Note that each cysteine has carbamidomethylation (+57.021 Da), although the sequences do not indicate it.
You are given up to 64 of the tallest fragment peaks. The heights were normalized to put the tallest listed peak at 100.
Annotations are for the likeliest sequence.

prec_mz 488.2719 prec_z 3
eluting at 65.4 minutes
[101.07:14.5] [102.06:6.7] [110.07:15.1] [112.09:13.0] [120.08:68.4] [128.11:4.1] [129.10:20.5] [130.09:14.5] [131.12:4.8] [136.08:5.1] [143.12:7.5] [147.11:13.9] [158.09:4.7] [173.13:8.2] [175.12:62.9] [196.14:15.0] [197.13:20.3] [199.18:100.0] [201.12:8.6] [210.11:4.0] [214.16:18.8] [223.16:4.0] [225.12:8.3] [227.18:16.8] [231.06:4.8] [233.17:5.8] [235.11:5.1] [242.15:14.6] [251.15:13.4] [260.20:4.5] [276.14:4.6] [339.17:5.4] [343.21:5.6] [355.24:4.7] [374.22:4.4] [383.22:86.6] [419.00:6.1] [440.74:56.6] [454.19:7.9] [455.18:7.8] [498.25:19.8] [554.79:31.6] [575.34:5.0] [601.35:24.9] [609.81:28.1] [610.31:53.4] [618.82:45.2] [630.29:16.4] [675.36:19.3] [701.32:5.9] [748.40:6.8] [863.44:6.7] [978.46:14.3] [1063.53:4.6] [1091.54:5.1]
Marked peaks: 175.12: y1; 383.22: y6(2+); 440.74: y7(2+); 498.25: y8(2+); 554.79: y9(2+); 618.82: y10(2+); 675.36: y11(2+); 227.18: b2; 355.24: b3; 158.09: y1-NH3; 601.35: y5-NH3; 374.22: y6-H2O(2+); 863.44: y7-NH3; 978.46: y8-NH3; 609.81: y10-H2O(2+); 610.31: y10-NH3(2+); 199.18: a2; 173.13: int(IS-CO); 201.12: int(IS); 214.16: int(IQ-CO); 231.06: int(DD); 242.15: int(IQ); 101.07: Imm-Q; 112.09: Imm-R-NH3; 120.08: Imm-F
ID: IIQLDDFISSRR
Est. probability: 0.99
Also possible: none found
Mods: none; Precursor mass error: -0.1 ppm; Explained intensity: 74%; Organism: Dreissena polymorpha; Neutral mass: 1461.794 Da; Stretches of unproven order: F7-R11

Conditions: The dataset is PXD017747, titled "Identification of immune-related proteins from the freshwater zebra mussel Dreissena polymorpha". The biological source of the sample is Dreissena polymorpha. Enzyme used for proteolysis: trypsin. Spectra from Q Exactive HF.